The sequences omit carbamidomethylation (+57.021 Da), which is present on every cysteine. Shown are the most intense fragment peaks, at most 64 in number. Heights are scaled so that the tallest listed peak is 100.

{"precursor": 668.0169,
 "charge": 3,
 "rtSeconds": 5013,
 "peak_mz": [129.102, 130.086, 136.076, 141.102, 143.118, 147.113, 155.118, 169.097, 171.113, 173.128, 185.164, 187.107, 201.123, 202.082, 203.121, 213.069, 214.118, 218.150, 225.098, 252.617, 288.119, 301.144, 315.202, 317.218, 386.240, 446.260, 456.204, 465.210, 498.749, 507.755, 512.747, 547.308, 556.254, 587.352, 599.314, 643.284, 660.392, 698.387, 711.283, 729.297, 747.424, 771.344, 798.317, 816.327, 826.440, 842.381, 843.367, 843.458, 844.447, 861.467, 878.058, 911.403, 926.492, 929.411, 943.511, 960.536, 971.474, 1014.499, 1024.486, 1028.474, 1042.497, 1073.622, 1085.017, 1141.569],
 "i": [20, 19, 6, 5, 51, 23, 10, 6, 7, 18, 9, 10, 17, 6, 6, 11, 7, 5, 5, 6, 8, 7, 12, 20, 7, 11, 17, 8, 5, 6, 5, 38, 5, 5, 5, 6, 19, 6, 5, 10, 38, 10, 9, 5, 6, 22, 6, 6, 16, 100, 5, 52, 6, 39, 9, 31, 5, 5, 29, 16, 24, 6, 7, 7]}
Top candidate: LSMSHSQASLVNSITEGIK - 99%
Mods: none
Calculated monoisotopic mass: 2001.0201 Da
Error: +4.4 ppm
Explained intensity: 77%
Cleavages seen: 14 of 18
Protein match: RING-type E3 ubiquitin transferase (LOC113494849, A0A7E5VLG4)
Location: 126-144
Precursor neutral mass: 2001.029 Da
Identified fragments:
- 147.113: y1
- 317.218: y3
- 446.260: y4
- 547.308: y5
- 660.392: y6
- 747.424: y7
- 861.467: y8
- 960.536: y9
- 1073.622: y10
- 201.123: b2
- 556.254: b5
- 643.284: b6
- 771.344: b7
- 842.381: b8
- 929.411: b9
- 465.210: b9²⁺
- 1042.497: b10
- 1141.569: b11
- 129.102: y1-H2O
- 130.086: y1-NH3
- 843.458: y8-H2O
- 844.447: y8-NH3
- 943.511: y9-NH3
- 911.403: b9-H2O
- 456.204: b9-H2O²⁺
- 1024.486: b10-H2O
- 512.747: b10-H2O²⁺
- 173.128: a2
- 1014.499: a10
- 143.118: GI-CO internal
- 171.113: GI internal
- 202.082: NS internal
- 214.118: VN internal
- 225.098: SH internal
- 288.119: TEG internal

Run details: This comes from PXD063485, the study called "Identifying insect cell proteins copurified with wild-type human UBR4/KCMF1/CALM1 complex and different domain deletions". This sample is of Trichoplusia ni origin. Conditions of this sample: strain: High Five cells; material: purified recombinant human UBR4/KCMF1/CALM1 complex with copurified insect proteins; extract: HisTrap affinity and size-exclusion purification. Protease for the digest: trypsin. Spectra were acquired by HCD fragmentation; the instrument was Orbitrap Exploris 480.